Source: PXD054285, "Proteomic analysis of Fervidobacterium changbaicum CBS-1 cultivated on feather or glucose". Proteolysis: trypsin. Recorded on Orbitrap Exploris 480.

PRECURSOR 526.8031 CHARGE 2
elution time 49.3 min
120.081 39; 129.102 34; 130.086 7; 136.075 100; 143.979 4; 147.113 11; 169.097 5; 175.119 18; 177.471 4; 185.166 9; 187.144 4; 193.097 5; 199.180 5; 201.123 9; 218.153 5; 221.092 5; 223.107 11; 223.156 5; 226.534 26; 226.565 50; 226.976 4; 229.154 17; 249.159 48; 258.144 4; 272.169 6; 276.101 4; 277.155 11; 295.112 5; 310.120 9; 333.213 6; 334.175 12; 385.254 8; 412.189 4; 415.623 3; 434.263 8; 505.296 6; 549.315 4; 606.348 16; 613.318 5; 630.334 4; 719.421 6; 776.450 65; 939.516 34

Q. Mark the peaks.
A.
  147.113 y1 +K
  333.213 y3 +SV
  434.263 y4 +T
  505.296 y5 +A
  606.348 y6 +T
  719.421 y7 +L
  776.450 y8 +G
  939.516 y9 +Y
  277.155 b2 +IY
  334.175 b3 +G
  129.102 y1-H2O
  130.086 y1-NH3
  229.154 y2-NH3
  249.159 a2
  193.097 internal YG-CO
  221.092 internal YG
  136.075 imm. Y

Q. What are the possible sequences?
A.
1. IYGLTATSVK | almost certain

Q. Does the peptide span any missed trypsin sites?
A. None.